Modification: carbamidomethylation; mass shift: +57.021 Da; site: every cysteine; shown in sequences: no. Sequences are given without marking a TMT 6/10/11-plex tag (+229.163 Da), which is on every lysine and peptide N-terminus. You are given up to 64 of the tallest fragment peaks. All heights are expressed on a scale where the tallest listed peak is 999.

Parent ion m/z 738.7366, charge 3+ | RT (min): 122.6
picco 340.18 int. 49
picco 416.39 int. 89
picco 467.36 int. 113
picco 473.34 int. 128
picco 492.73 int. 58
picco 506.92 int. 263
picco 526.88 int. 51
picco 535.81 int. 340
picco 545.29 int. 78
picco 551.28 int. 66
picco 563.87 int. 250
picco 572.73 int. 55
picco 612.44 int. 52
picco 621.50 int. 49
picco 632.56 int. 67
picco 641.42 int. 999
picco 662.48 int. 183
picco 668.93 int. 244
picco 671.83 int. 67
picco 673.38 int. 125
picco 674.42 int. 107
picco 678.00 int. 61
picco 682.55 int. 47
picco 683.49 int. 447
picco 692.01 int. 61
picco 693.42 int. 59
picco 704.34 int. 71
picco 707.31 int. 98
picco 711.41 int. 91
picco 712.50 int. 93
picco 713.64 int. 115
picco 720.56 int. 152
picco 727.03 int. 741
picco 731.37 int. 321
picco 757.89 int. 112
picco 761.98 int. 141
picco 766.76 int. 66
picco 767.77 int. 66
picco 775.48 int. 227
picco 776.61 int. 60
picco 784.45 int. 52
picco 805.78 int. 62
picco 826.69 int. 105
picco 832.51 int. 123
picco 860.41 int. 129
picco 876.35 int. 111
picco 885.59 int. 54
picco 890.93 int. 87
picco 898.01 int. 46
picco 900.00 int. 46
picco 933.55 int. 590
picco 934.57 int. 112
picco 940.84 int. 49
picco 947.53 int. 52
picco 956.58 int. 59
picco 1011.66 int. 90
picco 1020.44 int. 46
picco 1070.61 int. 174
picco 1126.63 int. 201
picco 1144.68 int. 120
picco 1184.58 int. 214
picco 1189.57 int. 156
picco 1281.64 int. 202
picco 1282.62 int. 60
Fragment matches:
545.29	y4
731.37	y6 +GE
860.41	y7 +E
1070.61	y9 +PL
535.81	y9++
1184.58	y10 +N
1281.64	y11 +P
641.42	y11++
692.01	y12++ +T
720.56	y13++ +G
662.48	b4
775.48	b5 +L
832.51	b6 +G
933.55	b7 +T
467.36	b7++
1144.68	b9 +PN
572.73	b9++
621.50	b10++ +P
678.00	b11++ +L
900.00	b15++
526.88	y9-H2O++
711.41	y13-H2O++
1126.63	b9-H2O
563.87	b9-H2O++
612.44	b10-H2O++
668.93	b11-H2O++
761.98	b13-H2O++
826.69	b14-H2O++
890.93	b15-H2O++
947.53	b16-H2O++
1011.66	b17-H2O++
416.39	y3 or a2
776.61	b5 isotope
934.57	b7 isotope
1282.62	y11 isotope
Interpretation: TLFALGTPNPLEGEELQR
Confidence: 0.99
Elemental formula: C96[13C]4H161N24[15N]O31
Calculated mass: 2213.1895 Da
Precursor mass error: -0.7 ppm
Share of listed intensity explained: 63%
Source protein: Lactosylceramide 1,3-N-acetyl-beta-D-glucosaminyltransferase (B3GNT5, Q9BYG0)
Location: 127-144
Organism: Homo sapiens
Precursor neutral mass: 2213.188 Da
Stretches of unproven order: T1-A4, G13-E14, L16-R18

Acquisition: Sampled organism(s): Homo sapiens. Experimental condition: fraction: 17. Digestion: trypsin. MS/MS on Orbitrap Fusion Lumos, fragmentation by CID. Fragment m/z values are accurate only to about 0.5.